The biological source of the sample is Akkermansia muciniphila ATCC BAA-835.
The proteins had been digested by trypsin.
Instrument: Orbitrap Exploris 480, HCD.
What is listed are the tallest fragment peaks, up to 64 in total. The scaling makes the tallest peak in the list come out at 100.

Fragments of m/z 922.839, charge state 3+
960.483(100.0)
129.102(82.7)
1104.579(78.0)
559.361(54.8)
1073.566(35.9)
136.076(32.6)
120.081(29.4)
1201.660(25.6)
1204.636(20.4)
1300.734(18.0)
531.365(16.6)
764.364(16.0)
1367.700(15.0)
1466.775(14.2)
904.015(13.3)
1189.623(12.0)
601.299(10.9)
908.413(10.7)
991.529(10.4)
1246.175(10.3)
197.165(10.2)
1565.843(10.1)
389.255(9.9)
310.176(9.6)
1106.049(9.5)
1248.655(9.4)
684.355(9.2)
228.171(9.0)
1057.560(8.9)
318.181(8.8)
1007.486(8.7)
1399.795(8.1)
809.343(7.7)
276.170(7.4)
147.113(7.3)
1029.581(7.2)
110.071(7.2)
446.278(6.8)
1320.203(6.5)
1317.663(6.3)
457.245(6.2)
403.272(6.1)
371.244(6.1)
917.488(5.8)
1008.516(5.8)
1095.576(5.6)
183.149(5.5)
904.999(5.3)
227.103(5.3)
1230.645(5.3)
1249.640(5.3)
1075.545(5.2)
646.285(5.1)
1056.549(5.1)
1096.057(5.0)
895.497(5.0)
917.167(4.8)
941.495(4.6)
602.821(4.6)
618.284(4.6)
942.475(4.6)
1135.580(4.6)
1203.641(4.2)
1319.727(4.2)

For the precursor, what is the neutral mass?
2765.495 Da, from (m/z − 1.00728) × 3.

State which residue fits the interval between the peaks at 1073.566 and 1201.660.
Measured gap 128.094 versus residue mass 128.095: a match to lysine (K).

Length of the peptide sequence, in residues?
The peptide is 25 residues long.

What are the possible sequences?
KFLGLPETGGGFYVVKLPVYGSFYK (confident)

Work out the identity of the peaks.
147.113: y1 | 310.176: y2 | 457.245: y3 | 601.299: y5 | 764.364: y6 | 960.483: y8 | 1073.566: y9 | 1201.660: y10 | 1300.734: y11 | 1399.795: y12 | 991.529: y18 2+ | 1104.579: y20 2+ | 1189.623: y22 2+ | 1246.175: y23 2+ | 276.170: b2 | 389.255: b3 | 446.278: b4 | 559.361: b5 | 1057.560: b11 | 1204.636: b12 | 602.821: b12 2+ | 1367.700: b13 | 684.355: b13 2+ | 1466.775: b14 | 1565.843: b15 | 904.015: b17 2+ | 129.102: y1-H2O | 942.475: y8-H2O | 1056.549: y9-NH3 | 1095.576: y20-H2O 2+ | 1096.057: y20-NH3 2+ | 371.244: b3-H2O | 895.497: b17-NH3 2+ | 531.365: a5 | 917.167: p-NH3 3+ | 227.103: PE internal | 228.171: VK internal | 318.181: FLG internal | 120.081: imm F | 136.076: imm Y